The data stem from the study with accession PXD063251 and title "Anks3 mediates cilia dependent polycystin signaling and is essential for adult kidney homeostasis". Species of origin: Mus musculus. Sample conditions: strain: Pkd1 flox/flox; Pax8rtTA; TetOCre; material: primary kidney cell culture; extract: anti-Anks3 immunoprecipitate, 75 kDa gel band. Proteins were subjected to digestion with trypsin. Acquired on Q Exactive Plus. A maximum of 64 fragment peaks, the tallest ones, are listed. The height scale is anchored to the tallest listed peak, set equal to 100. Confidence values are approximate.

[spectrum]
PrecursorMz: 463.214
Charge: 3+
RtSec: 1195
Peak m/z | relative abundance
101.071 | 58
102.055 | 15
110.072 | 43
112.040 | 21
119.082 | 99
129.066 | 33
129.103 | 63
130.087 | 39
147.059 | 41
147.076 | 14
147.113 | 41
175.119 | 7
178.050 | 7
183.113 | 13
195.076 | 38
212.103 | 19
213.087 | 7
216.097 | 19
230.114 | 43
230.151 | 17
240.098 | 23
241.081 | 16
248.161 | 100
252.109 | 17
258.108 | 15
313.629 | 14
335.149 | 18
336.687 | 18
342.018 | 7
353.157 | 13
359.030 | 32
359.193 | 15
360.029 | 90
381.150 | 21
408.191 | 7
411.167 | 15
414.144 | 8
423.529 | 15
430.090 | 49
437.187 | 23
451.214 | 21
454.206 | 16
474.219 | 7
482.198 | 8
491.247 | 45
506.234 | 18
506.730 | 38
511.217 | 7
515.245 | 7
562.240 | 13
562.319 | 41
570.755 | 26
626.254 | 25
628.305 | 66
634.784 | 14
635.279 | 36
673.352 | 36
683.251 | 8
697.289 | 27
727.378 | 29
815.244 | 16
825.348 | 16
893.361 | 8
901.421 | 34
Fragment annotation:
y2: 248.161
y5: 628.305
y1-H2O: 129.103
Imm-Q: 101.071
y4: 491.247
b2: 230.114
Imm-H: 110.072
y1: 147.113
y1-NH3: 130.087
y8-NH3++: 506.730
y10-NH3++: 635.279
y7: 901.421
y6: 727.378
y9-H2O++: 570.755
internal HNE: 381.150
y7++: 451.214
b2-H2O: 212.103
y8-H2O++: 506.234
y2-H2O: 230.151
Imm-E: 102.055
y3-H2O: 359.193
y10-H2O++: 634.784
internal HNET: 482.198
y8++: 515.245
b2-NH3: 213.087
y4-NH3: 474.219
Ranking:
* TQEQC[Propionamide]VHNETK | fairly confident, 90%
Backbone bonds with an ion: 8 of 10
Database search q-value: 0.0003
Precursor neutral mass: 1386.620 Da
Stretches of unproven order: T1-Q2, N8-E9